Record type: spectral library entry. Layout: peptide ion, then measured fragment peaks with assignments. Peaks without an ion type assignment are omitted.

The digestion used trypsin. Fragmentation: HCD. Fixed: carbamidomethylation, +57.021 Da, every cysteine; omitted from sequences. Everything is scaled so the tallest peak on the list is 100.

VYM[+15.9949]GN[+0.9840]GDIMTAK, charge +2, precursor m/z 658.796
{1054.454, 17} [y(10)+]
{907.415, 100} [y(9)+]
{850.396, 31} [y(8)+]
{735.369, 30} [y(7)+]
{563.323, 18} [y(5)+]
{450.235, 30} [y(4)+]
{319.196, 32} [y(3)+]
{263.138, 40} [b(2)+]
{235.143, 94} [a(2)+]
{218.149, 18} [y(2)+]
{201.121, 7} [y(2)-NH3+]
{173.092, 6} [internal TA]
{155.081, 6} [internal TA-H2O]
{147.112, 34} [y(1)+]
Estimated probability: 99%